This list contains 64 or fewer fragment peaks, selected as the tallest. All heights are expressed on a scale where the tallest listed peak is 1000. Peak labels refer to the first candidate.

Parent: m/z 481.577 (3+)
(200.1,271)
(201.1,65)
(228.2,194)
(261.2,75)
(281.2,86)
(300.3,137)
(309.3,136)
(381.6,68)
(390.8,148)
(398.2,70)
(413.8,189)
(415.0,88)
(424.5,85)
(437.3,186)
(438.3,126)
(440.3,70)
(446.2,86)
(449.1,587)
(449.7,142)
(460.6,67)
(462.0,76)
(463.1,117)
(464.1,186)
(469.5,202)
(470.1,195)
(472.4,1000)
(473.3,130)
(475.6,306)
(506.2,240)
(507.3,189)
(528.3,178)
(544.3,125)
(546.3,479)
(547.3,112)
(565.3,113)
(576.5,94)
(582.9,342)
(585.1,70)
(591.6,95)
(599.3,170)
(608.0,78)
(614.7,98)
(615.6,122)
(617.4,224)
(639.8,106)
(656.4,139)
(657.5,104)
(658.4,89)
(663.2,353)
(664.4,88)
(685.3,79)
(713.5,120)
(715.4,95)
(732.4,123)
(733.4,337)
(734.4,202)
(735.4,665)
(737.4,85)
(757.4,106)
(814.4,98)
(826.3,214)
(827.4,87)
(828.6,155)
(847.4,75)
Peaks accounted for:
546.3,y5
617.4,y6
309.3,y6^2+
390.8,y7^2+
261.2,b2
663.2,b6
826.3,b7
413.8,b7^2+
449.1,b8^2+
585.1,b11^2+
381.6,y7-18^2+
582.9,y11-18^2+
440.3,b8-18^2+
528.3,b10^2+ or y5-18
475.6,precursor-18^3+
547.3,y5 13C
827.4,b7 13C
Possible peptides:
* IFASDEYAGTLQK: very likely, 90%
Molecular formula: C65H99N15O22
Calculated mass: 1441.7089 Da
Intensity explained: 33%
Backbone bonds with an ion: 5 of 12

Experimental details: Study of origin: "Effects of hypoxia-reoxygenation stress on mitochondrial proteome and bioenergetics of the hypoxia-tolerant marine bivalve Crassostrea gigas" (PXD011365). The sample analysed here came from Magallana gigas. Experimental condition: material: gill mitochondria; extract: phosphoprotein-enriched mitochondrial proteins. The digest was prepared with trypsin. Fragments were measured at unit resolution, so match them within 0.5 m/z.